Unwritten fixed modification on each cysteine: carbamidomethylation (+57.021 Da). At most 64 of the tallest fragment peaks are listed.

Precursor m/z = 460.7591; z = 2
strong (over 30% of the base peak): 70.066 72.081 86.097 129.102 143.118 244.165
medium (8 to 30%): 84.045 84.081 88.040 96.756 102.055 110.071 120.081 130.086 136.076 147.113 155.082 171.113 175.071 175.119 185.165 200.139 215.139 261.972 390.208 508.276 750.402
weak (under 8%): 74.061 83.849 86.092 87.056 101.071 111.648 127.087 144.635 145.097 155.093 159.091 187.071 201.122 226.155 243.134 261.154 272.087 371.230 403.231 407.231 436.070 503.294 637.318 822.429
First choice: AVLETYPK, probability 99%
Matched intensity: 74% | Cleavages seen: 6 of 7 | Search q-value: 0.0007
Assignments: 70.066 (imm(P)), 143.118 (a(2)), 86.097 (imm(L/I)), 72.081 (imm(V)), 244.165 (y(2)), 129.102 (y(1)-H2O), 171.113 (b(2)), 147.113 (y(1)), 84.081 (imm(K-NH3)), 84.045 (imm(E-H2O)), 136.076 (imm(Y)), 130.086 (y(1)-NH3), 215.139 (int. LE-CO), 508.276 (y(4)), 750.402 (y(6)), 102.055 (imm(E)), 243.134 (int. LE), 637.318 (y(5)), 407.231 (y(3)), 226.155 (y(2)-H2O), 74.061 (imm(T))

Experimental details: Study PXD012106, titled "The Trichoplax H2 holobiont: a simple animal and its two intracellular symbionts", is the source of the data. The sample is from Trichoplax sp. H2. Experimental condition: material: whole animals. Protease for the digest: trypsin. Instrument = Q Exactive; fragmentation = HCD.